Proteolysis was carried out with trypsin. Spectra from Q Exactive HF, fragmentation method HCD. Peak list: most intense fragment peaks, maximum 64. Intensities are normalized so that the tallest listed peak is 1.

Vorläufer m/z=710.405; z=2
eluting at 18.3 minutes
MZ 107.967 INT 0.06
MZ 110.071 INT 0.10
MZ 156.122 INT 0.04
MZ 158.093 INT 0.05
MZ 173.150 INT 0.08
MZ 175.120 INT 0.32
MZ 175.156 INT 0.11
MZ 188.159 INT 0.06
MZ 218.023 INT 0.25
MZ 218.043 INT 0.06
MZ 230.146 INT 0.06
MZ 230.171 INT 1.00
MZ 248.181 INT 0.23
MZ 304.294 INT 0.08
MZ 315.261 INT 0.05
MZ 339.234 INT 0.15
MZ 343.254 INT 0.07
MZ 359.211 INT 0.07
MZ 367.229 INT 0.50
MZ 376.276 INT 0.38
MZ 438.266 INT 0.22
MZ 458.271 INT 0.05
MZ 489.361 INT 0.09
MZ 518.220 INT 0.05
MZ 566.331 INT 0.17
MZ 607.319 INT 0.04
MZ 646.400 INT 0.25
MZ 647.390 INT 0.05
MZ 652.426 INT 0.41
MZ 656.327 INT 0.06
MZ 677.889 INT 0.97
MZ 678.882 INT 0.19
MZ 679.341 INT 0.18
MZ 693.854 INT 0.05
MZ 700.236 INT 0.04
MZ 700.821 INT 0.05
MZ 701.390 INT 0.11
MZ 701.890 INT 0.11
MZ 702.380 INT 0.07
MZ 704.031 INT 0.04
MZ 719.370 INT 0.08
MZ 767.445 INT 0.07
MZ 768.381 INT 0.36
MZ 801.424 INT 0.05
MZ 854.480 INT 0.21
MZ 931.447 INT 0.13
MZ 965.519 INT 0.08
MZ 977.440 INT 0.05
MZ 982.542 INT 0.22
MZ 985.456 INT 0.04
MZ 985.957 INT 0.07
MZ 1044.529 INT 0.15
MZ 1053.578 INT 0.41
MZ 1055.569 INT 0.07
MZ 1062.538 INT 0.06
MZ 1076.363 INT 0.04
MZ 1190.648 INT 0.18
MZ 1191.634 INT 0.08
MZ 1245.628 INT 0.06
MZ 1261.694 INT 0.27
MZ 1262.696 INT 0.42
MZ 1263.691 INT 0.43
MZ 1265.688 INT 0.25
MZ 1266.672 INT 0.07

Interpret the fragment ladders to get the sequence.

The precursor, m/z 710.405 with charge state 2+, has neutral mass 1418.795 Da.

y ions in order from the C-terminus, measured from water plus a proton (19.018):
y1 376.276: +357.258 = K(+229.16)
y2 489.361: +113.085 = L/I
y3 652.426: +163.065 = Y
y4 767.445: +115.019 = D
y5 854.480: +87.035 = S
y6 982.542: +128.062 = Q
y7 1053.578: +71.036 = A
From the final y ion to the full peptide (MH+): 366.22 = H with the terminal +229.16

b series, N-terminal end first, starting from the mass of a proton (1.007):
b1 367.229: +366.222 = H with the terminal +229.16
b2 438.266: +71.037 = A
b3 566.331: +128.065 = Q
b5 768.381: +202.050 = a gap that fits D + S (order open)
b6 931.447: +163.066 = Y
b7 1044.529: +113.082 = L/I
From the final b ion to the full peptide (MH+, water subtracted): 357.26 = K(+229.16)

matched_peptide = [TMT6plex]-HAQSDYLK[TMT6plex]; calculated_mass = 1418.792 Da. Caveat: nothing in these steps tells L from I.

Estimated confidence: confident, 99%
Peak labels:
110.071: immonium H
230.171: cleaved tag
339.234: a1+
367.229: b1+
376.276: y1+
438.266: b2+
489.361: y2+
566.331: b3+
652.426: y3+
701.390: prec-H2O++
701.890: prec-NH3++
767.445: y4+
768.381: b5+
854.480: y5+
931.447: b6+
965.519: y6-NH3+
982.542: y6+
1044.529: b7+
1053.578: y7+